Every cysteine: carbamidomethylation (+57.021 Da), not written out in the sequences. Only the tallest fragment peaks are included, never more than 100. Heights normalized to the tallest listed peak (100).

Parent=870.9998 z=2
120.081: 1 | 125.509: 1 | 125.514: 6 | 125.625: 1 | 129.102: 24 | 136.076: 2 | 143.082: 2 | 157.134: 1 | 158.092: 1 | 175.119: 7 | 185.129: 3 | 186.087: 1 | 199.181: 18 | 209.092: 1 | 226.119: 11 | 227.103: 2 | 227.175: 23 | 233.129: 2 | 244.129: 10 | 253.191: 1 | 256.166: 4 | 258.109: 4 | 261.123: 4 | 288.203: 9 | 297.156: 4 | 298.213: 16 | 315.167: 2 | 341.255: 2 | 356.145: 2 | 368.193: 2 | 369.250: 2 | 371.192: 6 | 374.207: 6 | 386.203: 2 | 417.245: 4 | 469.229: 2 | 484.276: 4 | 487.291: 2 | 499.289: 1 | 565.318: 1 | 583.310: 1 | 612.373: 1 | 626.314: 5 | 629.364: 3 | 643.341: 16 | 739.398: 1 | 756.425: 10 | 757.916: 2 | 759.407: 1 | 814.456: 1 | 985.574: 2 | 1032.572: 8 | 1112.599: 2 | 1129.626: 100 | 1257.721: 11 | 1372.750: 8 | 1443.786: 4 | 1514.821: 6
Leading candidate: no peptide assigned
Neutral mass: 1739.985 Da

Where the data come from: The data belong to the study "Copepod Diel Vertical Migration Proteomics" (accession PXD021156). Recorded for this sample: organism: Pleuromamma xiphias; material: whole body (single copepod); setting: open ocean, subtropical Atlantic, plankton tow. Protease used: trypsin. Instrument: Q Exactive (fragmentation by HCD).